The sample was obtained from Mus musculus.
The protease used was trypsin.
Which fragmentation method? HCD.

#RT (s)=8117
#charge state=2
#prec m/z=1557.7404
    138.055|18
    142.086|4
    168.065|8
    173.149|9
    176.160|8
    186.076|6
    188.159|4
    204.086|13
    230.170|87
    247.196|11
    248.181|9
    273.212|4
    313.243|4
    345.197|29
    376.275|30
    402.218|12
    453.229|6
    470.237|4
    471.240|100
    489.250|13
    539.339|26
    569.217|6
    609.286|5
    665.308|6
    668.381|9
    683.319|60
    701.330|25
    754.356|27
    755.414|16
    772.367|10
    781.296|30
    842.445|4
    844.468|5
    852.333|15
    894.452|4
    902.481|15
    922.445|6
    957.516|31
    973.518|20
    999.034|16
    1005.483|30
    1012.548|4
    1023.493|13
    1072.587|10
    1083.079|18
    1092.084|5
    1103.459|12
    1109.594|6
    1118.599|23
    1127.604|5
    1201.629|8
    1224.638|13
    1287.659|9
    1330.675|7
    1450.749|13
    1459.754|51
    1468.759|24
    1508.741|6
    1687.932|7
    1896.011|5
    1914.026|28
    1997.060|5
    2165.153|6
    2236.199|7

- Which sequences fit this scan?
  1. (tmt)-DGS(ph)PDAPAT(ph)PEK(tmt)EEVAFSEYK(tmt) 0.99

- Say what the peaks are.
  230.170 intact tag; 345.197 b1+; 376.275 y1+; 402.218 b2+; 471.240 b3-H3PO4+; 539.339 y2+; 569.217 b3+; 668.381 y3+; 683.319 b5-H3PO4+; 754.356 b6-H3PO4+; 755.414 y4+; 781.296 b5+; 842.445 int(PEK(tmt)EE); 844.468 y10++; 852.333 b6+; 902.481 y5+; 922.445 b8-H3PO4+; 957.516 y12++; 973.518 y6+; 999.034 y13-H3PO4++; 1072.587 y7+; 1083.079 y15-H3PO4++; 1103.459 b9-H3PO4+; 1118.599 y16-H3PO4++; 1201.629 y8+; 1224.638 y18-H3PO4++; 1330.675 y9+; 1508.741 precursor-H3PO4++; 1687.932 y10+; 1896.011 y12-H2O+; 1914.026 y12+; 1997.060 y13-H3PO4+; 2165.153 y15-H3PO4+; 2236.199 y16-H3PO4+

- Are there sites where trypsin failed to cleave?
  1: after K12.

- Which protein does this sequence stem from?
  Microtubule-associated protein 2 (Map2, P20357), residues 1350 to 1370.

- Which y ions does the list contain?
  y1, y2, y3, y4, y5, y6, y7, y8, y9, y10 and y12.

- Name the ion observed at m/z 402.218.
  The peak at m/z 402.218 is the ion b2+, which here means the first 2 residues (DG), charge 1+.